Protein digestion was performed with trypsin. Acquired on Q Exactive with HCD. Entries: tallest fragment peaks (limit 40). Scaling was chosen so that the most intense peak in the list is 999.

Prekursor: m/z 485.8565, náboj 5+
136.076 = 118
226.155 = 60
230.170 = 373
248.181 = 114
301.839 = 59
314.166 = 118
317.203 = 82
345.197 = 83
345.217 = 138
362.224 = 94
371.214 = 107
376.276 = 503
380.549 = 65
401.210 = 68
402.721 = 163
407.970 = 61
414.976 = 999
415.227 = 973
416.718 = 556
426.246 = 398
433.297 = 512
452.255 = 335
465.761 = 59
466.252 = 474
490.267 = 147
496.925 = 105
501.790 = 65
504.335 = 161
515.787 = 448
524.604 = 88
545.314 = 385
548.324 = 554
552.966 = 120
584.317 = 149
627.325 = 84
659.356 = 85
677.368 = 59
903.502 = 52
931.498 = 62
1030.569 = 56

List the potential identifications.
[TMT6plex]-RGQTC[Carbamidomethyl]VVHYTGM[Oxidation]LEDGK[TMT6plex]
Confidence in the match: highly likely
Lower-ranked matches: none

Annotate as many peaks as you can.
136.076: Y immonium
230.170: intact tag
376.276: y1
416.718: b5++
433.297: y2
466.252: b6++
496.925: b11+++
515.787: b7++
548.324: y3
584.317: b8++
659.356: y4-H2O
677.368: y4
903.502: a6
931.498: b6
1030.569: b7

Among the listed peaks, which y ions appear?
y1, y2, y3 and y4.